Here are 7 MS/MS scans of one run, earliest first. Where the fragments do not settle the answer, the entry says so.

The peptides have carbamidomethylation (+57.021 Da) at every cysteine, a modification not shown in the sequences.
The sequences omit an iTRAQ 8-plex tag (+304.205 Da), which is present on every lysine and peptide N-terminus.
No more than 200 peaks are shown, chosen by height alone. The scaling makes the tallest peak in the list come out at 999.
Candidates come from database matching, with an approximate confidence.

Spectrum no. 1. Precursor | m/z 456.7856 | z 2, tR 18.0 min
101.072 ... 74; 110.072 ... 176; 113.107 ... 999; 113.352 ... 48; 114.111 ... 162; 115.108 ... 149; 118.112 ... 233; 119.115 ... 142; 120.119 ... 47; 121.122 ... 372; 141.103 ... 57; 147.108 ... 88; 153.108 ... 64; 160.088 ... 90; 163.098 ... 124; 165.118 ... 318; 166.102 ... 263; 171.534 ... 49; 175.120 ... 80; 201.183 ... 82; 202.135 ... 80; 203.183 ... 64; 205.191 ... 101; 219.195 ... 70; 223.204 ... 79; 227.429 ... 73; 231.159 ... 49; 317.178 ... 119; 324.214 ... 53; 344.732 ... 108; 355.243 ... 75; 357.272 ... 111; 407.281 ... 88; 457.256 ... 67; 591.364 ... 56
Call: no reliable match

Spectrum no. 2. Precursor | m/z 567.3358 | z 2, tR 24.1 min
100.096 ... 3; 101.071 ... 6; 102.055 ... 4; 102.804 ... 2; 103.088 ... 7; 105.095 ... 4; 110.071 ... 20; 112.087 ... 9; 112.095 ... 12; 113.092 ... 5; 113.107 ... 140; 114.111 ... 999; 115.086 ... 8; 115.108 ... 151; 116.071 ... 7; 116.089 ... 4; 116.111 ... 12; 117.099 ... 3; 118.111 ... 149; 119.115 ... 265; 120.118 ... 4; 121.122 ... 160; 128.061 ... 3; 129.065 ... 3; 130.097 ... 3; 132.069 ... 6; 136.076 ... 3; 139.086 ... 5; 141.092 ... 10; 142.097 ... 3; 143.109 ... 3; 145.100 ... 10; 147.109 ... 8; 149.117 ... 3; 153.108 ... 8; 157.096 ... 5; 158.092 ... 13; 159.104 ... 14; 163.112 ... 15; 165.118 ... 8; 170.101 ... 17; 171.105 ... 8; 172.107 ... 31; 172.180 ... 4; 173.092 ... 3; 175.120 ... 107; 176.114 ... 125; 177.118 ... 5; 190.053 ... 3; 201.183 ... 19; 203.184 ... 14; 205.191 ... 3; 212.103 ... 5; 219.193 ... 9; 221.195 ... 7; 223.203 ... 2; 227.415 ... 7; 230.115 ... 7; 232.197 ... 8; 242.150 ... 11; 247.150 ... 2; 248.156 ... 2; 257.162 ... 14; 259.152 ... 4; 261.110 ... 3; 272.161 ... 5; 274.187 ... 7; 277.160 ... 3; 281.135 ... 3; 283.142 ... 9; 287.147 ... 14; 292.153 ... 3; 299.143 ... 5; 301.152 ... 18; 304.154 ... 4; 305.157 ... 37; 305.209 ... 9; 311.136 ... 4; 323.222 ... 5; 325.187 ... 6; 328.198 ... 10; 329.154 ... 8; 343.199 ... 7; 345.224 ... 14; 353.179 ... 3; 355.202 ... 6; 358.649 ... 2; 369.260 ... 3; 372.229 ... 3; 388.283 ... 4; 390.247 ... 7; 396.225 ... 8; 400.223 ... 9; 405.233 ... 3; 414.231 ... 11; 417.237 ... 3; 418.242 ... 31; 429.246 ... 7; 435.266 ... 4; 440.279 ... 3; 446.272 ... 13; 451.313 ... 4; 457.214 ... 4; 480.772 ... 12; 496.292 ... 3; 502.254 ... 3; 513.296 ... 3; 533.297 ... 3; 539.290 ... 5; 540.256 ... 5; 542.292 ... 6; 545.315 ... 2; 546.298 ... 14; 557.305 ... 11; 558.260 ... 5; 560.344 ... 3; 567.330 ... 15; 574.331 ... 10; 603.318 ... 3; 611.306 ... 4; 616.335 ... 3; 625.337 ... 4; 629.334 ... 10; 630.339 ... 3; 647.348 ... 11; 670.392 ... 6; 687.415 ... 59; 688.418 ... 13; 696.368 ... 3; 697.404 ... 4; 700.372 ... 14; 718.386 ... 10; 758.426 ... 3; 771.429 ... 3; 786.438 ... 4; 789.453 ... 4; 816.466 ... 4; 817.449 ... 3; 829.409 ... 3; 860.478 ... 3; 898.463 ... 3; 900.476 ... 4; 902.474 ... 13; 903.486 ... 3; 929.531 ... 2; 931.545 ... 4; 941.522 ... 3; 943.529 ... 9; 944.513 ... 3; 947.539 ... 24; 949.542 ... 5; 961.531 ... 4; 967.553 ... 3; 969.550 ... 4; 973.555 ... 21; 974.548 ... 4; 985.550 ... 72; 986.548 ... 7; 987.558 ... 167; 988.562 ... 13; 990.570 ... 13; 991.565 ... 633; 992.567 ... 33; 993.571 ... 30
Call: no peptide assigned

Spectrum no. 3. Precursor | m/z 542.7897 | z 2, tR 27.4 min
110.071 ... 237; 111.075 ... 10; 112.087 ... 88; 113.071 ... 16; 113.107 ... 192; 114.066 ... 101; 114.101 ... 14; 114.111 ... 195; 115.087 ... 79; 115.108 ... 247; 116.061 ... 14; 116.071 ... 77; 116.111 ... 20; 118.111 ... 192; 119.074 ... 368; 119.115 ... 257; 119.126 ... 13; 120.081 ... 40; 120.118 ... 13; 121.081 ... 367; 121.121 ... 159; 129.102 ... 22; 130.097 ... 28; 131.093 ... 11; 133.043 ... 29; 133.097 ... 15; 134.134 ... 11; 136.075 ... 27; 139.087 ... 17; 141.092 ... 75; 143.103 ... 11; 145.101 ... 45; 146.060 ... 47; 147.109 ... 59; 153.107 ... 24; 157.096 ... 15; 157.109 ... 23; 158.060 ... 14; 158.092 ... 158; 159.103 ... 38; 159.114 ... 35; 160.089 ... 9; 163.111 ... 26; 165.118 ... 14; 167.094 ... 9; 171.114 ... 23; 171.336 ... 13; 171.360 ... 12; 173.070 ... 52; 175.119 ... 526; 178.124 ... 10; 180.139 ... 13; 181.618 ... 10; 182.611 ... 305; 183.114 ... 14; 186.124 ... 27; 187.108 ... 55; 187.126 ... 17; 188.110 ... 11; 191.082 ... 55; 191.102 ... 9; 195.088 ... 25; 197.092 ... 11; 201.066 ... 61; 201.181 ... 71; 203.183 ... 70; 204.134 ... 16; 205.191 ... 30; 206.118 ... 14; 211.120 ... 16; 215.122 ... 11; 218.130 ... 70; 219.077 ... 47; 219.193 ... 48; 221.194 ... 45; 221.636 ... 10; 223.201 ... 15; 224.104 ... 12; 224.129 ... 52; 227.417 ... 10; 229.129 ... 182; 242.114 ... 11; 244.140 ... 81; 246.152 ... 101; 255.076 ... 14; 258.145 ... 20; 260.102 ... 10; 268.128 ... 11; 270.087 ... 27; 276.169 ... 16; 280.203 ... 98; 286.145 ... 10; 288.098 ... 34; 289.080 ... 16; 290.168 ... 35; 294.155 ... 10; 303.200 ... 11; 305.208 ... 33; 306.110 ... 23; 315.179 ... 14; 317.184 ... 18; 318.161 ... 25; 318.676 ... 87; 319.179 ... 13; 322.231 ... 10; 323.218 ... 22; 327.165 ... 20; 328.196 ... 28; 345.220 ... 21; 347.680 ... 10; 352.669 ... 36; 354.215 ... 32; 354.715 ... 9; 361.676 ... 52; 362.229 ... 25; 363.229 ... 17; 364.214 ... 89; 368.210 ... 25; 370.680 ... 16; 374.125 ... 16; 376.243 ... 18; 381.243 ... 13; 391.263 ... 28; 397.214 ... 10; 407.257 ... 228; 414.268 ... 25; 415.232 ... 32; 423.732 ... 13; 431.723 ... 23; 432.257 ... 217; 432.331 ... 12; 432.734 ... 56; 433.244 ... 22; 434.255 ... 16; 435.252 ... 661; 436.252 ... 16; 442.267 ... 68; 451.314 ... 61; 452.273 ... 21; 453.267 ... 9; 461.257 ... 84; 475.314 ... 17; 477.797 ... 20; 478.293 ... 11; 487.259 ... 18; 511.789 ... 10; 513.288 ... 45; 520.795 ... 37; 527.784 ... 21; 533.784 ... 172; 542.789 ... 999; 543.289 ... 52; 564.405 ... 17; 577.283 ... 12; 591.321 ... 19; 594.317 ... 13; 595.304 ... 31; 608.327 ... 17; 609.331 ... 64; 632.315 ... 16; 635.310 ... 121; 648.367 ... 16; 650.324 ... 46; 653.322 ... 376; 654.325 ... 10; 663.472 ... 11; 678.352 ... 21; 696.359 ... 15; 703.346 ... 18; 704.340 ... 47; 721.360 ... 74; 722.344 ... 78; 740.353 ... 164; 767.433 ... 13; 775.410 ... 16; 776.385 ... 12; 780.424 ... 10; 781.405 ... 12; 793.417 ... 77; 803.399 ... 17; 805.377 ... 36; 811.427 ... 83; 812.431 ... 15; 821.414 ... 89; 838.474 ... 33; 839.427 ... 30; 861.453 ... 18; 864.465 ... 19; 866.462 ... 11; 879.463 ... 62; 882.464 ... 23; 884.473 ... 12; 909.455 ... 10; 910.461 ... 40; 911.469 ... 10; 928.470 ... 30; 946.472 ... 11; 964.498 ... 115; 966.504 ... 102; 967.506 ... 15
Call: SNM[Oxidation]SVAR
How sure: 40%
Matched peaks:
  175.119 y1
  246.152 y2
  345.220 y3
  432.257 y4
  653.322 b3
  740.353 b4
  839.427 b5
  910.461 b6
  157.109 y1-H2O
  158.092 y1-NH3
  229.129 y2-NH3
  328.196 y3-NH3
  415.232 y4-NH3
  635.310 b3-H2O
  722.344 b4-H2O
  821.414 b5-H2O
  811.427 a5
  882.464 a6
  533.784 p-H2O^2
  542.789 p^2
  258.145 internal SVA
  112.087 immonium R-NH3
  113.107 tag reporter
  114.101 tag reporter
  114.111 tag reporter
  115.108 tag reporter
  116.111 tag reporter
  118.111 tag reporter
  119.115 tag reporter
  120.118 tag reporter
  121.121 tag reporter
  543.289 p^2 iso1
  654.325 b3 iso1
  812.431 a5 iso1
  911.469 b6 iso1

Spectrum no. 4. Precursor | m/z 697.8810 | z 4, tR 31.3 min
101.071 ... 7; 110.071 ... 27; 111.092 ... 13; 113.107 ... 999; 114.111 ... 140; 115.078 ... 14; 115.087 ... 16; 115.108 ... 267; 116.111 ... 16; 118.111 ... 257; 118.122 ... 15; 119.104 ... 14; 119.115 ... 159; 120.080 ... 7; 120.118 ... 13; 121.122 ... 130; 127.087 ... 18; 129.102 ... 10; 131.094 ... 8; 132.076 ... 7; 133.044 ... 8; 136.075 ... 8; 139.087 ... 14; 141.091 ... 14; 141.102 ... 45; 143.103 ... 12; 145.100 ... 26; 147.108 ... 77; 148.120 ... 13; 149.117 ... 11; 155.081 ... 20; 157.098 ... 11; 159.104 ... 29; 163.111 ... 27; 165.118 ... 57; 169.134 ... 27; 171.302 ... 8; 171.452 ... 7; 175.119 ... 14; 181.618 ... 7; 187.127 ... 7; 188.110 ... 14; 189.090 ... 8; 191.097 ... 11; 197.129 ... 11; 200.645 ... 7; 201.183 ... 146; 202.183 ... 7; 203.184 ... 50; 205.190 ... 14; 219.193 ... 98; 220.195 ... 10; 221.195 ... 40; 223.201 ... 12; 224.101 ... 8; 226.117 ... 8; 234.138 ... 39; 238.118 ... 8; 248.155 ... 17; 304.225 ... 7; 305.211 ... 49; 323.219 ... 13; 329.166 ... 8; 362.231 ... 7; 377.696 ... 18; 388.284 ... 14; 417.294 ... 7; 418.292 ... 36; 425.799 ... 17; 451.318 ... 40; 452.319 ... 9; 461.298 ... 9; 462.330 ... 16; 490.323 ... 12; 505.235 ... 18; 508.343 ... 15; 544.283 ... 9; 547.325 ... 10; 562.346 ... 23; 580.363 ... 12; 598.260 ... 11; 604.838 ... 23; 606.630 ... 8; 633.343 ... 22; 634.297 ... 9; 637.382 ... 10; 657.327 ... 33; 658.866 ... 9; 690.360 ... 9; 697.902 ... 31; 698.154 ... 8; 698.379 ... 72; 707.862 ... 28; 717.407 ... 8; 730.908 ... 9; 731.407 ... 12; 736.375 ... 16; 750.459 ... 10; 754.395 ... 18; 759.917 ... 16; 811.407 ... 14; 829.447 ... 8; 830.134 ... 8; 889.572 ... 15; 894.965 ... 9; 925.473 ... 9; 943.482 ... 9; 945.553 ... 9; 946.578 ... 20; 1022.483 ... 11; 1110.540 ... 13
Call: not identified

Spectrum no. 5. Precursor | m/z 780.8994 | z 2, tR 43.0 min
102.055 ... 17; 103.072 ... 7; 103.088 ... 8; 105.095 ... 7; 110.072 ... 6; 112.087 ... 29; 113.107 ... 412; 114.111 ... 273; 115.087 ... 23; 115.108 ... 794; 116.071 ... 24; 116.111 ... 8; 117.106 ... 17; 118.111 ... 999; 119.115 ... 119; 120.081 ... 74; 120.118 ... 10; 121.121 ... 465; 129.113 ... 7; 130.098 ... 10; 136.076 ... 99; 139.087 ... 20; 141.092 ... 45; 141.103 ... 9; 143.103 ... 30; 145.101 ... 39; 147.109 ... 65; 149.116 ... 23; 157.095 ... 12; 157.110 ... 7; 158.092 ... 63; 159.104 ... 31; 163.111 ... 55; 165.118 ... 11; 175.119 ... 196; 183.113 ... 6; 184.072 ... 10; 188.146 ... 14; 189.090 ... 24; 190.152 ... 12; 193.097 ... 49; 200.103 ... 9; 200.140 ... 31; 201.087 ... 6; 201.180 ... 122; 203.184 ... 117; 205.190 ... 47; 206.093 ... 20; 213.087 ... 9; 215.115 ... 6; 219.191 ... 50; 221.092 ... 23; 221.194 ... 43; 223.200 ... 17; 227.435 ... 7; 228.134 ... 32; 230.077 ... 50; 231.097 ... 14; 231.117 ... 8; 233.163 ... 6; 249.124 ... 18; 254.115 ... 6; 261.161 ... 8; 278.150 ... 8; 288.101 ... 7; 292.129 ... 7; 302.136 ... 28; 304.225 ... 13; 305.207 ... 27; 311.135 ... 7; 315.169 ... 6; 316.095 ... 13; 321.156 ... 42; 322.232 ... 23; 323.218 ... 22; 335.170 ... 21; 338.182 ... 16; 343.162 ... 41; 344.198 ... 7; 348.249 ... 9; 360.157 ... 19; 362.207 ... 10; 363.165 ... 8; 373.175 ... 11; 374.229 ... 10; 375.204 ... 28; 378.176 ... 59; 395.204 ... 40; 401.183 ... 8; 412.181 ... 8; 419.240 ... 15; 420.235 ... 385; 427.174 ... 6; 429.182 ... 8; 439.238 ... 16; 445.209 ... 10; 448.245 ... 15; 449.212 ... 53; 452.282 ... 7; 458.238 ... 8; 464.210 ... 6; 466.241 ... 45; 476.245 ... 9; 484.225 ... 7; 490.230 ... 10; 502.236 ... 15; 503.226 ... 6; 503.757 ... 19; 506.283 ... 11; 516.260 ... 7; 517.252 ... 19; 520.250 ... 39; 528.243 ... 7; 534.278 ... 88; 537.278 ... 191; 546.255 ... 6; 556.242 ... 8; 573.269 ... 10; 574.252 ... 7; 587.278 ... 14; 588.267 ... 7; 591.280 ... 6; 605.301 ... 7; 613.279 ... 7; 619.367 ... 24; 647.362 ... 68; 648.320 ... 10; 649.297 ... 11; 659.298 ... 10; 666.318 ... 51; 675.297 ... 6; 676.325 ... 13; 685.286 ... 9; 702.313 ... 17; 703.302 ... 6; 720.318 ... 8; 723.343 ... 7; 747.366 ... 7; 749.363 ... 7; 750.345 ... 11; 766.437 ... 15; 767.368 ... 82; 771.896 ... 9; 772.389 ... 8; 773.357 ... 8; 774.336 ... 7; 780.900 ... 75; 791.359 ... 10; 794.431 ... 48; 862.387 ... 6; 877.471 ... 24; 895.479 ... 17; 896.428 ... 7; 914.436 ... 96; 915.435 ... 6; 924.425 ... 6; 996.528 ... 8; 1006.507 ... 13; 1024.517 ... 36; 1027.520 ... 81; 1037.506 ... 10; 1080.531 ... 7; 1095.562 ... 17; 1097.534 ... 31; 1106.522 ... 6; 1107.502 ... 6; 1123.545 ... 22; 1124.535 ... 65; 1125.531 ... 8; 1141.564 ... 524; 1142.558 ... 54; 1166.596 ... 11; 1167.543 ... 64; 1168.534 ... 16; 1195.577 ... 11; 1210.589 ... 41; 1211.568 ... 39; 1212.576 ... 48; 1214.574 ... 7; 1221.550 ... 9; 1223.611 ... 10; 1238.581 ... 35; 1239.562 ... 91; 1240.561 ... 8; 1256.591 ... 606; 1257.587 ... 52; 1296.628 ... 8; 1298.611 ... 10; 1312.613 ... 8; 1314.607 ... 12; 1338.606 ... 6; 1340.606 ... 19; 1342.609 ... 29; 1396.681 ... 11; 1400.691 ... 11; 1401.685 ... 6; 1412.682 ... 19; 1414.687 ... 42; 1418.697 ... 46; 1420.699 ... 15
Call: no reliable match

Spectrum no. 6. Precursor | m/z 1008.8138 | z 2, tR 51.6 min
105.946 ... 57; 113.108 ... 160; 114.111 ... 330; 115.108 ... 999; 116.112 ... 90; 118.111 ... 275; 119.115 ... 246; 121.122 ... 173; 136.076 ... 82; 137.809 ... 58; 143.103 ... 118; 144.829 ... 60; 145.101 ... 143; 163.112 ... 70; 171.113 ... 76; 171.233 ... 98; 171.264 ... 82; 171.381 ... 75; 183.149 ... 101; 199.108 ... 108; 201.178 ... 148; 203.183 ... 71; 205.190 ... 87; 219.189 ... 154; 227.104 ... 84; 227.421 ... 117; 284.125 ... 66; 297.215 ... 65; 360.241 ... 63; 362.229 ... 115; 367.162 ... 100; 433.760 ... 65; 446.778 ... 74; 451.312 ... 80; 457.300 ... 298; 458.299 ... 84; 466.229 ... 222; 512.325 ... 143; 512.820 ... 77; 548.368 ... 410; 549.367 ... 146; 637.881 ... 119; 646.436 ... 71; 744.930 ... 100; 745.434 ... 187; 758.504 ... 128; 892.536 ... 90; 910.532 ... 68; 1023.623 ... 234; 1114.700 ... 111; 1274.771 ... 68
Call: not identified

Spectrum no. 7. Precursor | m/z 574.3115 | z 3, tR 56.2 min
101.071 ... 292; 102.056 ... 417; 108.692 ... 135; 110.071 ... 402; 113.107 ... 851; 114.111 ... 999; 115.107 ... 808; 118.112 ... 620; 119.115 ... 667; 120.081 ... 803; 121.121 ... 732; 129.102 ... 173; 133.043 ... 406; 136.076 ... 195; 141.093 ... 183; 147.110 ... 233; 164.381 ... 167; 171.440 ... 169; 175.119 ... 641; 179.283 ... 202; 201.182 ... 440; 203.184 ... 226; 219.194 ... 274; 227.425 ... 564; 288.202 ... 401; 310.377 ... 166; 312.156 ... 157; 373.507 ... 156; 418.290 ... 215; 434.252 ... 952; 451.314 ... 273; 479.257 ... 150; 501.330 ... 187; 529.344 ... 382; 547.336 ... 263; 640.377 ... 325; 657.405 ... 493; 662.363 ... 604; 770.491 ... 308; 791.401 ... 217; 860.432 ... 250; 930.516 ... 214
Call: ELDECLQQLLR
How sure: 99%
Calculated monoisotopic mass: 1719.9132 Da
Precursor error: -0.3 ppm
Explained intensity: 65%
Matched peaks:
  175.119 y1
  288.202 y2
  529.344 y4
  657.405 y5
  770.491 y6
  930.516 y7
  434.252 b1
  547.336 b2
  662.363 b3
  791.401 b4
  640.377 y5-NH3
  101.071 immonium Q
  102.056 immonium E
  133.043 immonium C(cam)
  113.107 tag reporter
  114.111 tag reporter
  115.107 tag reporter
  118.112 tag reporter
  119.115 tag reporter
  121.121 tag reporter

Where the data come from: The sample was obtained from Capra hircus. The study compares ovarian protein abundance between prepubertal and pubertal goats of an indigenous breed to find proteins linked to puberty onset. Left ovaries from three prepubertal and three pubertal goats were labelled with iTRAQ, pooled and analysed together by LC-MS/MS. Conditions of this sample: strain: Anhui white goat; material: ovary; itraq mix: prepubertal and pubertal ovaries. Cleavage enzyme: trypsin. The instrument was Q Exactive HF.